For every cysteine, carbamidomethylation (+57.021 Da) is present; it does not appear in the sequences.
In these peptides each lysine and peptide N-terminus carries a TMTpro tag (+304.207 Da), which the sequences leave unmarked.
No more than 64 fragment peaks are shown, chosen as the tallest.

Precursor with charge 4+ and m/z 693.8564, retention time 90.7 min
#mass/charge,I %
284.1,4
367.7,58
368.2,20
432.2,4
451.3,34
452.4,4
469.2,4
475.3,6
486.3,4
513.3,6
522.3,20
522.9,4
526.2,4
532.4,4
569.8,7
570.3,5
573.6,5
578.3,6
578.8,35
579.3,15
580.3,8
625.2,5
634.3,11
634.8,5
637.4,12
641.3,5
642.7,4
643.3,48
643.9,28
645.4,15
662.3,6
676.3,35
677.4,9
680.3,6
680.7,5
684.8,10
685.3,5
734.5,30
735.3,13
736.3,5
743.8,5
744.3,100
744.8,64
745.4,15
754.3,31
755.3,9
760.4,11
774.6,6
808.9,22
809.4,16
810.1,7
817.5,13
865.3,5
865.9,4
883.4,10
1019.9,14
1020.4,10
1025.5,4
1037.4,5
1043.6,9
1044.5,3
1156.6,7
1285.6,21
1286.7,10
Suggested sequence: GIGLDGPELEPDEGPEEPGEK
Confidence: 0.99
PTMs: only the fixed ones
Formula: C108[13C]14H192N24[15N]4O44
Error: -1.2 ppm
Backbone bonds with an ion: 13 of 20
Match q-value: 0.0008
Protein match: Myocyte-specific enhancer factor 2B (MEF2B, Q02080)
Neutral mass: 2771.396 Da
Residues whose order the peaks leave open: G1-I2, P7-E8, P11-E16
Fragment ions: y4²⁺ at 367.7; y5²⁺ at 432.2; y1 at 451.3; y1 13C at 452.4; b2 at 475.3; b8²⁺ at 522.3; b3 at 532.4; b9²⁺ at 578.8; y2 at 580.3; b10-H2O²⁺ at 634.3; y3 at 637.4; b10²⁺ at 643.3; b4 at 645.4; y4 at 734.5; y4 13C at 735.3; y11²⁺ at 744.3; b5 at 760.4; y12²⁺ at 808.9; b6 at 817.5; y13²⁺ at 865.9; b17²⁺ at 1019.9; b8-H2O at 1025.5; b8 at 1043.6; b8 13C at 1044.5; b9 at 1156.6; b10 at 1285.6; b10 13C at 1286.7

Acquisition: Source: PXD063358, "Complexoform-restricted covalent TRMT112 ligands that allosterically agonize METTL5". Taxon: Homo sapiens. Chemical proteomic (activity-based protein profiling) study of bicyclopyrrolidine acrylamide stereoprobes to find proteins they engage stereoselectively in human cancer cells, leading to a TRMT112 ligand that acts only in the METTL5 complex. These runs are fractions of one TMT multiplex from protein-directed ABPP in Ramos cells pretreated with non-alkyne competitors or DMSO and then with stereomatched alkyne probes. The peptides come from proteins digested with trypsin. How were the ions fragmented? By CID. Expect fragment mass errors of up to 0.5 m/z.